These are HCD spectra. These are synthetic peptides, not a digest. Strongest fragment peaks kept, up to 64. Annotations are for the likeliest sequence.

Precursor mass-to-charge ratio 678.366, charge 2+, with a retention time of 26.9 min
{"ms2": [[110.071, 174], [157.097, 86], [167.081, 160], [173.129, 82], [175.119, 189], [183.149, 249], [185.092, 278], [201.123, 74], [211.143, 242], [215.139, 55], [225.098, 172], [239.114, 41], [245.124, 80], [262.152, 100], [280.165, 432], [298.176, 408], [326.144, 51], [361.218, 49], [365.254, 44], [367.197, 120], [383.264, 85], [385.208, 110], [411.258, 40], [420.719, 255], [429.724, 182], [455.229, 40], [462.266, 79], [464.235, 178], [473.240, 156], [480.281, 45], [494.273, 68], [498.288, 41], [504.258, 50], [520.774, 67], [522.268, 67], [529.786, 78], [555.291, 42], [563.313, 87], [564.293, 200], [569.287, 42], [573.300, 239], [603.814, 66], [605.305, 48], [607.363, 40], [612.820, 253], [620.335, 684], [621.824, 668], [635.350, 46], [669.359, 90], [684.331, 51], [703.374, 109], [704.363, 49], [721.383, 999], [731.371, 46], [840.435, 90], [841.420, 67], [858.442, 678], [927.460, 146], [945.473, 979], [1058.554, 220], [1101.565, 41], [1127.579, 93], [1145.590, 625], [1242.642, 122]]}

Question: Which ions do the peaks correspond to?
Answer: y1 +R = 175.119 | y2 +S = 262.152 | y3 +V = 361.218 | y4 +T = 462.266 | y5 +T = 563.313 | y6 +G = 620.335 | y7 +T = 721.383 | y8 +H = 858.442 | y8++ = 429.724 | y9 +S = 945.473 | y9++ = 473.240 | y10 +L = 1058.554 | y10++ = 529.786 | y11 +S = 1145.590 | y11++ = 573.300 | y12 +P = 1242.642 | y12++ = 621.824 | b2 +LP = 211.143 | b3 +S = 298.176 | b4 +L = 411.258 | b5 +S = 498.288 | b6 +H = 635.350 | y2-NH3 = 245.124 | y7-H2O = 703.374 | y7-NH3 = 704.363 | y8-H2O = 840.435 | y8-NH3 = 841.420 | y8-H2O++ = 420.719 | y9-H2O = 927.460 | y9-H2O++ = 464.235 | y10-H2O++ = 520.774 | y11-H2O = 1127.579 | y11-H2O++ = 564.293 | y12-H2O++ = 612.820 | b3-H2O = 280.165 | b5-H2O = 480.281 | a2 = 183.149 | a4 = 383.264 | precursor-H2O++ = 669.359 | internal PS-CO = 157.097 | internal PS-H2O = 167.081 | internal SL-CO = 173.129 | internal PS = 185.092 | internal SL = 201.123 | internal SH = 225.098 | internal HT = 239.114 | internal SHT = 326.144 | internal PSLS = 385.208 | internal PSLSH = 522.268 | immonium H = 110.071

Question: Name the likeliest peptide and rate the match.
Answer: LPSLSHTGTTVSR
P(correct): 0.99